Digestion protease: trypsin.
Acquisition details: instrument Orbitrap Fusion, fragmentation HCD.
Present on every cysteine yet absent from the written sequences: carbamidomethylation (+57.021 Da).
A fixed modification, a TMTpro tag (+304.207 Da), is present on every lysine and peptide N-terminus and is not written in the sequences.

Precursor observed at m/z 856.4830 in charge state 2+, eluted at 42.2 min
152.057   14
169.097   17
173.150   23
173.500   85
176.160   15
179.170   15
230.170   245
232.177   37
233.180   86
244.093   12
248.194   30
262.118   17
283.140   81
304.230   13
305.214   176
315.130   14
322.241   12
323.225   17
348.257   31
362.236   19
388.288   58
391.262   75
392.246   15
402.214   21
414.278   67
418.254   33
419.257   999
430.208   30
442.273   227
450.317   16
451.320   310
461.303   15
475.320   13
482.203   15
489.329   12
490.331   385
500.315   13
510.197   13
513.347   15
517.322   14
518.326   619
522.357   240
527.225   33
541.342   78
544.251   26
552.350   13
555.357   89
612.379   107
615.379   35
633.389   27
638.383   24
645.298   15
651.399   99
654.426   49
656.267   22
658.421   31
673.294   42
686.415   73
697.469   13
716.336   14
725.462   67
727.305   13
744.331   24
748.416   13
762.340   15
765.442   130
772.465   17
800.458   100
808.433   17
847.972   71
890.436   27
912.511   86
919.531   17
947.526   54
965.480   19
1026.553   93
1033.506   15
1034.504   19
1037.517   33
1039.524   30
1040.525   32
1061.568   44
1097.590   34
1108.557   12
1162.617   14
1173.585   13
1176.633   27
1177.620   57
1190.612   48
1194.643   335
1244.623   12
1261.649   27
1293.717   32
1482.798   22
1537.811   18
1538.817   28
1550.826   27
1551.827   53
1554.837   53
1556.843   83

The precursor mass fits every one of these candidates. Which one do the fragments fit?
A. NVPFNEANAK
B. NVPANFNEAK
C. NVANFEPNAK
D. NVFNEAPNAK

Chosen: B (NVPANFNEAK).

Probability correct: 0.99
Annotated peaks:
internal PA	169.097
internal NE	244.093
internal NF	262.118
internal PAN	283.140
tag ion	305.214
internal NEA	315.130
a1	391.262
b1	419.257
internal PANF	430.208
y1	451.320
a2	490.331
b2-18	500.315
b2	518.326
y2	522.357
internal PANFN	544.251
b3	615.379
y3-18	633.389
y3	651.399
a4	658.421
internal PANFNE	673.294
b4	686.415
y4-17	748.416
y4	765.442
a5	772.465
b5	800.458
parent-17(2+)	847.972
y5	912.511
a6	919.531
b6	947.526
y6	1026.553
b7	1061.568
y7	1097.590
a8	1162.617
b8-17	1173.585
y8-18	1176.633
y8-17	1177.620
b8	1190.612
y8	1194.643
b9-17	1244.623
b9	1261.649
y9	1293.717